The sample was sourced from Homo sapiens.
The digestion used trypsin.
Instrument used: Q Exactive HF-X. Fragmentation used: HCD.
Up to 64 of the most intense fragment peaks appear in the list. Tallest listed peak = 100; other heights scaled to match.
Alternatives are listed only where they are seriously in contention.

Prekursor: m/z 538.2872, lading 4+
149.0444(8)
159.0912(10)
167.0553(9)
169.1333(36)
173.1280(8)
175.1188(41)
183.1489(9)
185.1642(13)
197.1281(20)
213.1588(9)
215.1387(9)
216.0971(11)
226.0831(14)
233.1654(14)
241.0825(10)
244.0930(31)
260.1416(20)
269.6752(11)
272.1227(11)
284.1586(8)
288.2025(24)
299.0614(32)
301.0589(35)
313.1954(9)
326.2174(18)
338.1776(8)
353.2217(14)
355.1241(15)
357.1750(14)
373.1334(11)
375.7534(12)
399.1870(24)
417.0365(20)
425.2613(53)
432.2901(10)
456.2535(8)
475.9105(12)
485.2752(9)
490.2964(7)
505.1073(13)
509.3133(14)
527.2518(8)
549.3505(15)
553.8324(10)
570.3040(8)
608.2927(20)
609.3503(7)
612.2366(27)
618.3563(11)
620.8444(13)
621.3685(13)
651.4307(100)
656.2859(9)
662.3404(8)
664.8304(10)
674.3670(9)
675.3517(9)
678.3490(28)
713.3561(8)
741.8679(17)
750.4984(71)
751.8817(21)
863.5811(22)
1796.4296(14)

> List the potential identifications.
MKPVSDQEENELVILHLR, 0.99

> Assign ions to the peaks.
175.1188 y1+ +R, 288.2025 y2+ +L, 425.2613 y3+ +H, 269.6752 y4++ +L, 651.4307 y5+ +I, 326.2174 y5++, 750.4984 y6+ +V, 375.7534 y6++, 863.5811 y7+ +L, 432.2901 y7++, 553.8324 y9++ +NE, 618.3563 y10++ +E, 260.1416 b2+ +MK, 609.3503 y10-H2O++, 674.3670 y11-NH3++, 284.1586 internal PVS, 355.1241 internal DQE-H2O, 357.1750 internal NEL, 373.1334 internal DQE, 399.1870 internal PVSD, 656.2859 internal PVSDQE

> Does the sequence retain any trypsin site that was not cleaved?
The peptide contains none.